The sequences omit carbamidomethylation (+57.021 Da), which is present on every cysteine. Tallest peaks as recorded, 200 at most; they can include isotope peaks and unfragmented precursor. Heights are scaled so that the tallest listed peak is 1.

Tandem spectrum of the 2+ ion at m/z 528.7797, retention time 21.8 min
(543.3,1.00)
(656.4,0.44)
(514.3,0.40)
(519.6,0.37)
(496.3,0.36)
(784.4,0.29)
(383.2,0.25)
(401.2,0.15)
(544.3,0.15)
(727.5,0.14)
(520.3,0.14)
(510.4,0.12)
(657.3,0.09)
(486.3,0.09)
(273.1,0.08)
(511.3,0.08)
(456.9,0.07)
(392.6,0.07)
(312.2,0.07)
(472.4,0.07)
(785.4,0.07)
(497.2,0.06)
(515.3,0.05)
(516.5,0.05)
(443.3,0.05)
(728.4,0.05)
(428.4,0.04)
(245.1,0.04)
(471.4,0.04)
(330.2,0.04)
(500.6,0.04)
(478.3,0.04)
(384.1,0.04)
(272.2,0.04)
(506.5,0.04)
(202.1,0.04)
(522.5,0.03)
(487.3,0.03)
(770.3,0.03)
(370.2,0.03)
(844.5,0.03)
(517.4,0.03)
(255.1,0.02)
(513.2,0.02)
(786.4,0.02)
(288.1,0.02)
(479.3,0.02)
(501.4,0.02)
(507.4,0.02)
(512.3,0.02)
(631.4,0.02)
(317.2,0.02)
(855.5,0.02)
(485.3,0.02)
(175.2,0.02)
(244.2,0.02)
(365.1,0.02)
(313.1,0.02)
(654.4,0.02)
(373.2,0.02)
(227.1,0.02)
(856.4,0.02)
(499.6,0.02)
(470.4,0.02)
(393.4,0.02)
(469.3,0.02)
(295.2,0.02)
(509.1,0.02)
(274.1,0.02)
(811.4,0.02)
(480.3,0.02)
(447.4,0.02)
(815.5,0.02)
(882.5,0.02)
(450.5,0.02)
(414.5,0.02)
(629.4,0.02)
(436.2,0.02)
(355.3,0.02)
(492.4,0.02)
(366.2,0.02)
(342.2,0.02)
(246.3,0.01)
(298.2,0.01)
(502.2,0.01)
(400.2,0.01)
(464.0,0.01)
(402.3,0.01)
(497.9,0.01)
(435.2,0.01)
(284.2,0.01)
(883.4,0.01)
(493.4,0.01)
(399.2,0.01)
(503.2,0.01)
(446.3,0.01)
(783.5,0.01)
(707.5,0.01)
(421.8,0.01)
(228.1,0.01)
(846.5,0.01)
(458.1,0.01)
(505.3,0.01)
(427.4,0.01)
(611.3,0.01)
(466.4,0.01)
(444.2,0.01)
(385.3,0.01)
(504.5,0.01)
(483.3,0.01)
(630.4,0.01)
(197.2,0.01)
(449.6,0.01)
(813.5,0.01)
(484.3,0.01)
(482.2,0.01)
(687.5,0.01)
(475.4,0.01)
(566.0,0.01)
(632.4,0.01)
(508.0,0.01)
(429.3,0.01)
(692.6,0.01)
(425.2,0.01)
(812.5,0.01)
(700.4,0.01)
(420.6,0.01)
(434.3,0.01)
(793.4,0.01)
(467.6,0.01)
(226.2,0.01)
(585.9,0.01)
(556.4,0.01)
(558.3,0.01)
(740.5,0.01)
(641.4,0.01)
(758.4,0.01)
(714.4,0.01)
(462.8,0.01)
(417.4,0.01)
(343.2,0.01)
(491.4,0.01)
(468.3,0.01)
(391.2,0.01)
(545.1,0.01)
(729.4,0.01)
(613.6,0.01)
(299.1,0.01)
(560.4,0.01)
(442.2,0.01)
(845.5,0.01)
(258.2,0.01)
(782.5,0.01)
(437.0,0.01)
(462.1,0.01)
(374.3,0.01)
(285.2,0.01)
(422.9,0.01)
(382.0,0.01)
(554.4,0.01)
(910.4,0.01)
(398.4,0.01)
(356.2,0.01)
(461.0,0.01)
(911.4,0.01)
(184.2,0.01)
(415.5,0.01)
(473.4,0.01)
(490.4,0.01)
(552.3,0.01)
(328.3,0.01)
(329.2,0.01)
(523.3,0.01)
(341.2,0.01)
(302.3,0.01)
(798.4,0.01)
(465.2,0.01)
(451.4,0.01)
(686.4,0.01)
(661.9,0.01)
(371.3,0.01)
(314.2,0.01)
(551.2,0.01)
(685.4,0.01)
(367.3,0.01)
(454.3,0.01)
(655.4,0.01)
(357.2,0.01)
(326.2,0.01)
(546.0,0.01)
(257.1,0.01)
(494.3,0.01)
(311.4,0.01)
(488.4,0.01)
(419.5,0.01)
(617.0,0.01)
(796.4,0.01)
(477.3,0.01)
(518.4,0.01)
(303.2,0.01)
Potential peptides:
1. SGGAGALPEAAR (99%)
Calculated monoisotopic mass: 1055.5360 Da; Measured neutral mass: 1055.545 Da; Peptide ends: one end was not made by the enzyme
Ion assignments: y3 (317.2), y5 (543.3), y6 (656.4), y7 (727.5), y8 (784.4), y9 (855.5), y11^2 (485.3), b3 (202.1), b4 (273.1), b5 (330.2), b6 (401.2), b7 (514.3), b4-H2O (255.1), b5-H2O (312.2), b6-H2O (383.2), b7-H2O (496.3), a4 (245.1), a7 (486.3), parent-H2O^2 (519.6), b6-H2O isotope (384.1), b6 isotope (402.3), b7-H2O isotope (497.2), b7 isotope (515.3), y5 isotope (544.3), y6 isotope (657.3), y7 isotope (728.4), y8 isotope (785.4)

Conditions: Sample conditions: run type: standard; material: synthetic tryptic peptide pool. Which instrument and fragmentation? Orbitrap Fusion ETD and CID. Fragment tolerance: 0.5 m/z. The peptides are synthetic standards.